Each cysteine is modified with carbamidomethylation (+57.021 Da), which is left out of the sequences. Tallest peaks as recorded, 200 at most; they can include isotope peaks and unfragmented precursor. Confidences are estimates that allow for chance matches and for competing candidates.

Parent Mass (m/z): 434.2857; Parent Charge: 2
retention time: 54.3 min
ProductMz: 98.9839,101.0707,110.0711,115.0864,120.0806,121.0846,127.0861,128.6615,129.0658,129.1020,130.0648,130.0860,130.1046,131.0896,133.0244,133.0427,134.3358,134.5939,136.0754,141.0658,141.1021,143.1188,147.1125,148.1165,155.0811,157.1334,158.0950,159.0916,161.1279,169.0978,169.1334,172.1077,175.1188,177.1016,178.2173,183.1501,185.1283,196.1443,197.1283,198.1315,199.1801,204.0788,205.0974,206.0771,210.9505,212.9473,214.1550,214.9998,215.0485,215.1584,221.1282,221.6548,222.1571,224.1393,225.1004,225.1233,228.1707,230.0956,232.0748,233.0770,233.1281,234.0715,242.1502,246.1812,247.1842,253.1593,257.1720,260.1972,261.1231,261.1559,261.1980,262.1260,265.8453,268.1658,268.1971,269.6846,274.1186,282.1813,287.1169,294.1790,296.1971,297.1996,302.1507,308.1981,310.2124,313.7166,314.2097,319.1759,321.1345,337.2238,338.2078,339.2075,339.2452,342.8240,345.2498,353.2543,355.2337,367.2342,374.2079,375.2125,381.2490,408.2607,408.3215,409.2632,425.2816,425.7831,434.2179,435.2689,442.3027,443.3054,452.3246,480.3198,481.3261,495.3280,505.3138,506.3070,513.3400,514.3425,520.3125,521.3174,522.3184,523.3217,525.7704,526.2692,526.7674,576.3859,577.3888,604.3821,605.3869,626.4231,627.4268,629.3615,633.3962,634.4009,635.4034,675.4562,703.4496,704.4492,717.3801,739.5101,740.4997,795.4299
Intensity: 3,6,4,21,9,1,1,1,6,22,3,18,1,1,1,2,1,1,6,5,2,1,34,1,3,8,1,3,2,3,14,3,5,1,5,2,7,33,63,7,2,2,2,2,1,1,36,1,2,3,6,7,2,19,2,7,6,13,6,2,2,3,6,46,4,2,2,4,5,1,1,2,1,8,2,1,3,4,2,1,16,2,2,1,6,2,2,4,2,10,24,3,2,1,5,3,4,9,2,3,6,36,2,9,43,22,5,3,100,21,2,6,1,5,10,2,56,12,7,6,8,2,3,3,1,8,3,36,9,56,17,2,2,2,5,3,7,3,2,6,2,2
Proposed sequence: QILAPVVK - 0.50; else QLLAPVVK - 0.50
Measured neutral mass: 866.557 Da
Fragment matches (top candidate): 101.0707 a1+, 129.1020 y1-H2O+, 130.0860 y1-NH3+, 130.1046 y1-H2O+ M+1, 131.0896 y1-NH3+ M+1, 141.1021 int(AP-CO), 147.1125 y1+, 148.1165 y1+ M+1, 157.1334 int(LA-CO), 169.0978 int(AP), 169.1334 int(PV-CO), 185.1283 int(LA), 197.1283 int(PV), 198.1315 int(PV) M+1, 214.1550 a2+, 215.1584 a2+ M+1, 221.6548 y4++, 222.1571 y4++ M+1, 224.1393 b2-H2O+, 225.1233 b2-NH3+, 228.1707 y2-H2O+, 242.1502 b2+, 246.1812 y2+, 247.1842 y2+ M+1, 257.1720 y5++, 268.1658 int(APV), 282.1813 int(LAP), 296.1971 int(PVV), 297.1996 int(PVV) M+1, 313.7166 y6++, 337.2238 b3-H2O+, 338.2078 b3-NH3+, 339.2075 b3-NH3+ M+1, 345.2498 y3+, 355.2337 b3+, 367.2342 int(APVV), 381.2490 int(LAPV), 408.2607 b4-H2O+, 409.2632 b4-H2O+ M+1, 425.2816 precursor-H2O++, 425.7831 precursor-H2O++ M+1, 442.3027 y4+, 443.3054 y4+ M+1, 505.3138 b5-H2O+, 513.3400 y5+, 514.3425 y5+ M+1, 604.3821 b6-H2O+, 605.3869 b6-H2O+ M+1, 626.4231 y6+, 627.4268 y6+ M+1, 703.4496 b7-H2O+, 704.4492 b7-H2O+ M+1, 739.5101 y7+

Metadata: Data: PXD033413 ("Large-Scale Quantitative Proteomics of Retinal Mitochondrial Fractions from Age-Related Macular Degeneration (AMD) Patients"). Taxonomy: Homo sapiens. Recorded for this sample: material: retinal pigment epithelium, organelle-enriched fraction; clinical group: early AMD (Minnesota Grading System stage 2). Digestion was done with trypsin. The peptides were measured on Orbitrap Fusion Lumos.